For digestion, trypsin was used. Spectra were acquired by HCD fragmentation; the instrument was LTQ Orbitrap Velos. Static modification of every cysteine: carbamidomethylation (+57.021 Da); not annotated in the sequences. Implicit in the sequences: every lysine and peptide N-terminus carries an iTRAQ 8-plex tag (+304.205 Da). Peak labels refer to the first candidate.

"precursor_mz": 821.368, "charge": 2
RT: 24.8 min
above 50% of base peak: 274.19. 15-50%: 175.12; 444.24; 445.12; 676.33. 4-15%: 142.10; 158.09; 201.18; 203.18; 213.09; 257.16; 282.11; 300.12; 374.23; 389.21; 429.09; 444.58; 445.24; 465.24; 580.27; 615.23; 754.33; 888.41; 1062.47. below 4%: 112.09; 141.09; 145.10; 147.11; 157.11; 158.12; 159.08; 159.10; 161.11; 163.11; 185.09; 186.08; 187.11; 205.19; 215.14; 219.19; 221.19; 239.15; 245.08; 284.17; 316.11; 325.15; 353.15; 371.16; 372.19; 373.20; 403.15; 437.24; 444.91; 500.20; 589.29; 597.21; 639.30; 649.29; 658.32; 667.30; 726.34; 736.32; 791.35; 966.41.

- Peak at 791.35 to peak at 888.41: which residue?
  The observed gap, 97.06, agrees with the residue mass of proline (P), 97.05.

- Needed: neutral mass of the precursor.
  1640.721 Da, calculated as (m/z − 1.00728) × 2.

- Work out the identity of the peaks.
  y1 175.12, y2 274.19, y3 389.21, y5 589.29, y6 676.33, y7 791.35, y8 888.41, y10 1062.47, b1 465.24, b2 580.27, b3 667.30, b4 754.33, b6 966.41, y1-18 157.11, y1-17 158.09, y2-17 257.16, y3-17 372.19, y6-18 658.32, b3-18 649.29, b4-18 736.32, a1 437.24, a3 639.30, a4 726.34, internal SA 159.08, internal SP 185.09, internal PD 213.09, internal ED 245.08, internal SPD-18 282.11, internal SPD 300.12, internal AED 316.11, internal PDSA 371.16, internal DSAE 403.15, internal PDSAE 500.20, internal PDSAED 615.23, R-17 immonium 112.09

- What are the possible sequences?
  CDSSPDSAEDVR (prob. 99%)

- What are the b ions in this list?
  b1, b2, b3, b4 and b6.

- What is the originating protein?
  Alpha-2-HS-glycoprotein (AHSG, P12763, Bos taurus), residues 132 to 143.

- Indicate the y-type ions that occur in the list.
  y1, y2, y3, y5, y6, y7, y8 and y10.

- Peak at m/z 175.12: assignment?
  Assignment for m/z 175.12: y1, i.e. the last residue (R), charge 1+.